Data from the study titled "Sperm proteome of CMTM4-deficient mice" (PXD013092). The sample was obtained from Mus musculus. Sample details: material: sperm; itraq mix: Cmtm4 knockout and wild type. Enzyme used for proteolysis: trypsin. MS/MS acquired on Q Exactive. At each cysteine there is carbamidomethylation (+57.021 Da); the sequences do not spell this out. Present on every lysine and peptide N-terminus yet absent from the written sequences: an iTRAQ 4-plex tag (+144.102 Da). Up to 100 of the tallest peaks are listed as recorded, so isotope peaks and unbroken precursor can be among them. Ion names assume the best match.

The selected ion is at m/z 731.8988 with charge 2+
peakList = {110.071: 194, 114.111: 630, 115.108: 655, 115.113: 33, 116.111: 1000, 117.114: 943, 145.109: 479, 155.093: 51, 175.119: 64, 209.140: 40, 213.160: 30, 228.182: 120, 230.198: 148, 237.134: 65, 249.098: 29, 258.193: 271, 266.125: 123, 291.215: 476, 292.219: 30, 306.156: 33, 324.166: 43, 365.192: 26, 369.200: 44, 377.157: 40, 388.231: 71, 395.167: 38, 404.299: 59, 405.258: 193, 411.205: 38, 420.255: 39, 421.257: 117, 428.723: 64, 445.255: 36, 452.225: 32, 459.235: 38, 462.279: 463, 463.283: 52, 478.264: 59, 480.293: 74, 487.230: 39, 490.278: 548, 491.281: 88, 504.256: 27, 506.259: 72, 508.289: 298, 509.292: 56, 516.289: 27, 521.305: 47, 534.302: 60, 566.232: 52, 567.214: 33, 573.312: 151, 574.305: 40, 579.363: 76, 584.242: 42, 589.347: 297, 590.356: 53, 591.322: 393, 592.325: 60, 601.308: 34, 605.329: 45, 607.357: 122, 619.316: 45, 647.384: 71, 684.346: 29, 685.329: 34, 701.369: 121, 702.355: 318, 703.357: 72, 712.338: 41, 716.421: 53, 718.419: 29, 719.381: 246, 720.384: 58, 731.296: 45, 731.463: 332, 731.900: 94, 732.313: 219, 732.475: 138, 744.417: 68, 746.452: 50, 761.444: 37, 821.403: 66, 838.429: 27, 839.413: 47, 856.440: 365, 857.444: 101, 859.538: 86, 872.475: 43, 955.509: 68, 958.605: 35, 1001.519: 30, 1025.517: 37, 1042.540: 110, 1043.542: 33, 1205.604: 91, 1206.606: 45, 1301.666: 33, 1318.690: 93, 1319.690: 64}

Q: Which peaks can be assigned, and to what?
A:
* 291.215 = y1 +K
* 405.258 = y2 +N
* 462.279 = y3 +G
* 591.322 = y4 +E
* 719.381 = y5 +Q
* 856.440 = y6 +H
* 428.723 = y6²⁺
* 955.509 = y7 +V
* 1042.540 = y8 +S
* 1205.604 = y9 +Y
* 258.193 = b1 +L
* 421.257 = b2 +Y
* 508.289 = b3 +S
* 607.357 = b4 +V
* 744.417 = b5 +H
* 872.475 = b6 +Q
* 1001.519 = b7 +E
* 388.231 = y2-NH3
* 445.255 = y3-NH3
* 573.312 = y4-H2O
* 701.369 = y5-H2O
* 702.355 = y5-NH3
* 838.429 = y6-H2O
* 839.413 = y6-NH3
* 1025.517 = y8-NH3
* 490.278 = b3-H2O
* 589.347 = b4-H2O
* 230.198 = a1
* 480.293 = a3
* 579.363 = a4
* 716.421 = a5
* 731.900 = precursor²⁺
* 209.140 = int VH-CO
* 237.134 = int VH
* 266.125 = int HQ
* 306.156 = int SVH-H2O
* 324.166 = int SVH
* 365.192 = int VHQ
* 377.157 = int HQE-H2O
* 395.167 = int HQE
* 452.225 = int SVHQ
* 487.230 = int YSVH
* 110.071 = imm H
* 145.109 = cleaved tag
* 114.111 = tag reporter
* 115.108 = tag reporter
* 115.113 = tag reporter
* 116.111 = tag reporter
* 117.114 = tag reporter
* 292.219 = y1 iso1
* 463.283 = y3 iso1
* 491.281 = b3-H2O iso1
* 509.292 = b3 iso1
* 590.356 = b4-H2O iso1
* 592.325 = y4 iso1
* 703.357 = y5-NH3 iso1
* 720.384 = y5 iso1
* 857.444 = y6 iso1
* 1043.542 = y8 iso1
* 1206.606 = y9 iso1

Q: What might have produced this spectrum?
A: {"LYSVHQEGNK": 0.99}